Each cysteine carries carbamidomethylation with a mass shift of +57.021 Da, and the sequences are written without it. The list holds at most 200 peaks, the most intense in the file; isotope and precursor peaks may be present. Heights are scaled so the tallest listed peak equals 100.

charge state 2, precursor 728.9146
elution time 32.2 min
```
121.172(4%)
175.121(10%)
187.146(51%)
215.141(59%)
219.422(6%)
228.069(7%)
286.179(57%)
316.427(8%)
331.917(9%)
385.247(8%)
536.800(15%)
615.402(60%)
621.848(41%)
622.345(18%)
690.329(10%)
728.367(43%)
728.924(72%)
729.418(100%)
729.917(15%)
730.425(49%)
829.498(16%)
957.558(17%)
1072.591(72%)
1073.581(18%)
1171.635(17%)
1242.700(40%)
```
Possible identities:
1) TLAVDQVN(deam)GGKVVR	99%
Modifications: deamidation on N8 | Theoretical neutral mass: 1455.8045 Da | Intensity explained: 58% | Backbone bonds with an ion: 7 of 13 | Protein match: Coiled-coil domain-containing protein 92 (CCDC92, Q53HC0) | Protein positions: 309-322 | Organism: Homo sapiens | Order not fixed by the main ion series: T1-L2, V7-N8, G9-V13
Annotated peaks: y1 = 175.121; y6 = 615.402; y8 = 829.498; y9 = 957.558; y10 = 1072.591; y10²⁺ = 536.800; y11 = 1171.635; y12 = 1242.700; y12²⁺ = 621.848; b2 = 215.141; b3 = 286.179; b4 = 385.247; a2 = 187.146; y12²⁺ iso1 = 622.345

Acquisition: The analysed material came from Homo sapiens. The protease here was trypsin. Fragmented by HCD.